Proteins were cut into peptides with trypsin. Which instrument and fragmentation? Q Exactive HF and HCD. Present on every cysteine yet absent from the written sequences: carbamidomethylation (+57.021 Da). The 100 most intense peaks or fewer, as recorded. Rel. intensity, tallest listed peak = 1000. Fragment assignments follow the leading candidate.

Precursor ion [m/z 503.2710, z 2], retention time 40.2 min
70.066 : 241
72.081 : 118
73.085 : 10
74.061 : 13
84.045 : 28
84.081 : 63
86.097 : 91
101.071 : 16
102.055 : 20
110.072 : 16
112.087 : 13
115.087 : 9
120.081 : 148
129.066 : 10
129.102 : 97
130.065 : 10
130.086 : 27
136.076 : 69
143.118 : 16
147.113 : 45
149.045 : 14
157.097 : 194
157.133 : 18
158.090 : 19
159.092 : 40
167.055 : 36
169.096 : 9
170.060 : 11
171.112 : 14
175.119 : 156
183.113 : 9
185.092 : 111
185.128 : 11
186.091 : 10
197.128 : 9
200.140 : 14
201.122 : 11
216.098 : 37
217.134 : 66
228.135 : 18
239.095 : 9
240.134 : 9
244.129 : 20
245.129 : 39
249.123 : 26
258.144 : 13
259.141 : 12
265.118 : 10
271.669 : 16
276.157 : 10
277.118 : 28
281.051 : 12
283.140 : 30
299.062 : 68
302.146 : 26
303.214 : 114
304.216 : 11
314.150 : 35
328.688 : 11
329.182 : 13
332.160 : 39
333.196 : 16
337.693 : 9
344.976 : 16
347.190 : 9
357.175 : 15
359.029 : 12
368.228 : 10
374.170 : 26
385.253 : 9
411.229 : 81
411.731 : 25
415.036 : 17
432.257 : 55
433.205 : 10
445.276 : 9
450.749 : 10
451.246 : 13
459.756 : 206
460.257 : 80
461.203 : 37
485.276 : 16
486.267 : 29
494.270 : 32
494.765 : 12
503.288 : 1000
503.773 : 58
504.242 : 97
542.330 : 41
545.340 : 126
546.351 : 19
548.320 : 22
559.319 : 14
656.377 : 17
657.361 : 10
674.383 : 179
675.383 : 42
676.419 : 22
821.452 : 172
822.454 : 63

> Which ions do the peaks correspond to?
y1 at 175.119, y2 at 303.214, y3 at 432.257, y4 at 545.340, y5 at 674.383, y5²⁺ at 337.693, y6 at 821.452, y6²⁺ at 411.229, y7²⁺ at 459.756, b2 at 185.092, b3 at 332.160, b4 at 461.203, y1-NH3 at 158.090, y5-H2O at 656.377, y5-NH3 at 657.361, y5-H2O²⁺ at 328.688, y5-NH3²⁺ at 329.182, y7-H2O²⁺ at 450.749, y7-NH3²⁺ at 451.246, b3-H2O at 314.150, a2 at 157.097, a4 at 433.205, p-H2O²⁺ at 494.270, int. PF-CO at 217.134, int. EK-H2O at 240.134, int. PF at 245.129, int. FE-CO at 249.123, int. EK at 258.144, int. FE at 277.118, int. PFE at 374.170, imm P at 70.066, imm E-H2O at 84.045, imm K-NH3 at 84.081, imm L/I at 86.097, imm E at 102.055, imm R-NH3 at 112.087, imm F at 120.081, y2+i at 304.216, y6²⁺+i at 411.731, y7²⁺+i at 460.257, y5+i at 675.383, y6+i at 822.454

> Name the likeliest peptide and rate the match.
SPFEIEKR [high]

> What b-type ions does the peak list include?
b2, b3 and b4.